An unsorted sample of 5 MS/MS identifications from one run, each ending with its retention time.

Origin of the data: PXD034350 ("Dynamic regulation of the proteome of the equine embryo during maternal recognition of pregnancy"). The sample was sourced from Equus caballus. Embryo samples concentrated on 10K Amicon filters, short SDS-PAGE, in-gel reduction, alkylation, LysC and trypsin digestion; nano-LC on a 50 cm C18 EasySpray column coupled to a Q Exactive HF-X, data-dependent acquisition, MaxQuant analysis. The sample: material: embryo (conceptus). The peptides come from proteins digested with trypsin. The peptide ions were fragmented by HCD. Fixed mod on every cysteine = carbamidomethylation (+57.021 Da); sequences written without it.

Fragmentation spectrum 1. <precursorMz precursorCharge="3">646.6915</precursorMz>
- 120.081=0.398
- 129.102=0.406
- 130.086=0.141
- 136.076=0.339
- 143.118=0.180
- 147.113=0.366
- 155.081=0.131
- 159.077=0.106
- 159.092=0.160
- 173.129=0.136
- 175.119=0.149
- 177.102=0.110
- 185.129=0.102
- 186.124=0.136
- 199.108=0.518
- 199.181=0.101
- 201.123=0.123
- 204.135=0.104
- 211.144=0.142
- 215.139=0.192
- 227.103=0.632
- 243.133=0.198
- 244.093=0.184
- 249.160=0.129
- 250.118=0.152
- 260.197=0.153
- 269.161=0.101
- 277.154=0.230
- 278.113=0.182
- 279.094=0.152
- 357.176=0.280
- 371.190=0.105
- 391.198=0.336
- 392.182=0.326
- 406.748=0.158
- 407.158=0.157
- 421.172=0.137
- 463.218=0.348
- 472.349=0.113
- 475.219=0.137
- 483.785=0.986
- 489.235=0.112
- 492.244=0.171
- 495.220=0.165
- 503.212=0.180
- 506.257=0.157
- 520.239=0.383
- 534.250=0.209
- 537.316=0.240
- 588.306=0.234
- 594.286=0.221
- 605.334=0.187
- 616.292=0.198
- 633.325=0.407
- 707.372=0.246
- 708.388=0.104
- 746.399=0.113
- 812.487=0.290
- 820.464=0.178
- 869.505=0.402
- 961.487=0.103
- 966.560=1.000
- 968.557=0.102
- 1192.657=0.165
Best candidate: LENYLIPEPGPNEVLLK [almost certain, 99%]
Peak annotations: 129.102 (y1-H2O), 130.086 (y1-NH3), 136.076 (immonium Y), 147.113 (y1), 155.081 (int. PG), 199.108 (int. PE-CO), 211.144 (int. IP), 215.139 (a2), 227.103 (int. PE), 243.133 (b2), 244.093 (int. EN), 249.160 (int. YL-CO), 250.118 (int. NY-CO), 260.197 (y2), 277.154 (int. YL), 278.113 (int. NY), 357.176 (b3), 391.198 (int. NYL), 406.748 (y7^2+), 407.158 (int. ENY), 472.349 (y4), 483.785 (y9^2+), 492.244 (a4), 495.220 (int. PGPNE), 503.212 (b4-NH3), 520.239 (b4), 594.286 (int. PGPNEV), 616.292 (b5-NH3), 633.325 (b5), 812.487 (y7), 869.505 (y8), 966.560 (y9), 1192.657 (y11)
Recorded at 42.0 min

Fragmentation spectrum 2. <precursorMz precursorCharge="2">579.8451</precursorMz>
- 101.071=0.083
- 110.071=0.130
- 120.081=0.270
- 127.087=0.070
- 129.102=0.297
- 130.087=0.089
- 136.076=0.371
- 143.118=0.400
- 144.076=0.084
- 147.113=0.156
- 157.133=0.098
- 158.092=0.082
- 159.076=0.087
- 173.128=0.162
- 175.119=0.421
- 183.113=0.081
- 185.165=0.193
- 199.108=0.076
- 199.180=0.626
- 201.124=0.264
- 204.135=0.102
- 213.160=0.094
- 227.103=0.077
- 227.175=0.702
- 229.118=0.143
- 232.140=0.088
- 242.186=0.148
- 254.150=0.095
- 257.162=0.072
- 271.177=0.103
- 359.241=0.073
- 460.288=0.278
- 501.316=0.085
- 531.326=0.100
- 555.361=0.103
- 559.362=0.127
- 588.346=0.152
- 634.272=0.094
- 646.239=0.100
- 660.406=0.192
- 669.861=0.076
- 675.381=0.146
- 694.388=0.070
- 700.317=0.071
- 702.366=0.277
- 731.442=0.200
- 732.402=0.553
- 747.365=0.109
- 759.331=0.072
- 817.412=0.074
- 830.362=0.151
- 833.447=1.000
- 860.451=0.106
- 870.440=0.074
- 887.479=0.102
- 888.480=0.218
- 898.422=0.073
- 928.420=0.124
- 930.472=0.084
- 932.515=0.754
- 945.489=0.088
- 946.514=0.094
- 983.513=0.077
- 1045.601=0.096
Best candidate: ILVTGSSGLVGR [almost certain, 99%]
Peak annotations: 158.092 (y1-NH3), 159.076 (int. TG), 173.128 (int. VT-CO), 175.119 (y1), 183.113 (int. VT-H2O), 185.165 (int. LV-CO), 199.180 (a2), 201.124 (int. VT), 213.160 (int. LV), 227.175 (b2), 232.140 (y2), 501.316 (y5), 588.346 (y6), 675.381 (y7), 732.402 (y8), 833.447 (y9), 932.515 (y10), 1045.601 (y11)
Recorded at 32.1 min

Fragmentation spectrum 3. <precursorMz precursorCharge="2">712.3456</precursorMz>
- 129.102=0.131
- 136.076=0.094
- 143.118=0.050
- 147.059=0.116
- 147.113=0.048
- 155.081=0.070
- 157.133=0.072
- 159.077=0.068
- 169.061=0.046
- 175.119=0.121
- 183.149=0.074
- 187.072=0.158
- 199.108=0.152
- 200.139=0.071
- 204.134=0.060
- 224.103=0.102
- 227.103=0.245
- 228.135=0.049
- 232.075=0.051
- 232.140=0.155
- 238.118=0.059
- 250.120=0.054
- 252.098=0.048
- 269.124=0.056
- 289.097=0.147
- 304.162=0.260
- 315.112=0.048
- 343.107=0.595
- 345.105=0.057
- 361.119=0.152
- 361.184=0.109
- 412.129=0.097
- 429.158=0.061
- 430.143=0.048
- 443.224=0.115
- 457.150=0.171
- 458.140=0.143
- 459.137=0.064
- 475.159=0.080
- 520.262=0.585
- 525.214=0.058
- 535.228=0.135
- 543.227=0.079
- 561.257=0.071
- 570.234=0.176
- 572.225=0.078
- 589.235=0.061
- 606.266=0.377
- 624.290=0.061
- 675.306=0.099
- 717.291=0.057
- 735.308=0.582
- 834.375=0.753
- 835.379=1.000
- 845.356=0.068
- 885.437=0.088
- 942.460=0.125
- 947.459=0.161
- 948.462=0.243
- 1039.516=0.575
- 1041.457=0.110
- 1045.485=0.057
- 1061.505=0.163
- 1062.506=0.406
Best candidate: GTPEPGPLNAADER [almost certain, 99%]
Peak annotations: 159.077 (b2), 175.119 (y1), 228.135 (a3), 238.118 (b3-H2O), 304.162 (y2), 443.224 (y8^2+), 520.262 (y10^2+), 561.257 (y5), 675.306 (y6), 885.437 (y8), 942.460 (y9), 1039.516 (y10)
Recorded at 29.0 min

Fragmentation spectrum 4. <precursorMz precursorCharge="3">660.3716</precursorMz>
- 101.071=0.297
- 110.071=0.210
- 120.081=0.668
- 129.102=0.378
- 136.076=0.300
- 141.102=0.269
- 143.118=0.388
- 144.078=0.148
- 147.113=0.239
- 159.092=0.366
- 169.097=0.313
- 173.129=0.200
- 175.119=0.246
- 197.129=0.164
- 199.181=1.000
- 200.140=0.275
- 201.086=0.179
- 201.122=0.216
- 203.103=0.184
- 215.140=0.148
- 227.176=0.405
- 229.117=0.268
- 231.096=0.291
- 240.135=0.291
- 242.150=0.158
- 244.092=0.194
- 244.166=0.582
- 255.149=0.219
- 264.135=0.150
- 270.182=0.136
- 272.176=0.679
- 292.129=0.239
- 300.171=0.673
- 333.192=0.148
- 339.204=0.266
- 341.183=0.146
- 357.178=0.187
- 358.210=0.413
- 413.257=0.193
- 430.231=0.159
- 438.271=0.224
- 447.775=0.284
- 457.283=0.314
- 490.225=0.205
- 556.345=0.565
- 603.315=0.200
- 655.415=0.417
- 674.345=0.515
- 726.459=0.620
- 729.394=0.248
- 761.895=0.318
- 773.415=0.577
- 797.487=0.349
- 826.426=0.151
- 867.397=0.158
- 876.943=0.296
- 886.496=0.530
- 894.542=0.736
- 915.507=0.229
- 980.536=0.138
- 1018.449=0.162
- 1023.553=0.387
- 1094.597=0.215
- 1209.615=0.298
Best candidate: WLISTQLDQPAAVVVNPK [almost certain, 99%]
Peak annotations: 101.071 (immonium Q), 129.102 (y1-H2O), 147.113 (y1), 159.092 (immonium W), 240.135 (int. PAA), 242.150 (int. AAV), 244.166 (y2), 270.182 (int. AVV), 272.176 (a2), 300.171 (b2), 339.204 (int. PAAV), 341.183 (y3-NH3), 357.178 (int. QLD), 358.210 (y3), 413.257 (b3), 430.231 (int. ISTQ), 438.271 (int. PAAVV), 447.775 (y9^2+), 457.283 (y4), 556.345 (y5), 655.415 (y6), 726.459 (y7), 729.394 (b6), 797.487 (y8), 894.542 (y9)
Recorded at 41.2 min

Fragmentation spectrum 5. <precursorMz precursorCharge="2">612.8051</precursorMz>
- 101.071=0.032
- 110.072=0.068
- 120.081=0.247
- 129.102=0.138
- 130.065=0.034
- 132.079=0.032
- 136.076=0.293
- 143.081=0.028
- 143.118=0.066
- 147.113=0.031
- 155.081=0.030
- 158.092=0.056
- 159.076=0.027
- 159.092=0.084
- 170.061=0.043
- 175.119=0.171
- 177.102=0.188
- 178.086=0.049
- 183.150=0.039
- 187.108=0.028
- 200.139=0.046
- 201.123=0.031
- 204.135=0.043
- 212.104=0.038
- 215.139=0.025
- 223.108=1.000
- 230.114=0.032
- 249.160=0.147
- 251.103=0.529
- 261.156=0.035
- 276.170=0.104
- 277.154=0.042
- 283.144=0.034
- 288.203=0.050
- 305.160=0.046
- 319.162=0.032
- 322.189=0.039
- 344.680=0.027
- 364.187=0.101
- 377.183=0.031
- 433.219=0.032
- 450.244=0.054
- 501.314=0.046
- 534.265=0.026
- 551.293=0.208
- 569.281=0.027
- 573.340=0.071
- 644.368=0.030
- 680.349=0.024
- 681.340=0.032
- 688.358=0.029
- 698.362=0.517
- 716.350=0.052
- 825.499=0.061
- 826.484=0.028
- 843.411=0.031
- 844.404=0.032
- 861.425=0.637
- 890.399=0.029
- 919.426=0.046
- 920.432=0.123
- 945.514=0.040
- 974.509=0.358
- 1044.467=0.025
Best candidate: SYLYFTQFR [almost certain, 99%]
Peak annotations: 101.071 (immonium Q), 120.081 (immonium F), 136.076 (immonium Y), 158.092 (y1-NH3), 175.119 (y1), 212.104 (int. TQ-H2O), 223.108 (a2), 230.114 (int. TQ), 249.160 (int. YL-CO), 251.103 (b2), 277.154 (int. YL), 305.160 (y2-NH3), 322.189 (y2), 364.187 (b3), 377.183 (int. FTQ), 433.219 (y3-NH3), 450.244 (y3), 534.265 (y4-NH3), 551.293 (y4), 680.349 (y5-H2O), 681.340 (y5-NH3), 698.362 (y5), 843.411 (y6-H2O), 844.404 (y6-NH3), 861.425 (y6), 974.509 (y7)
Recorded at 39.1 min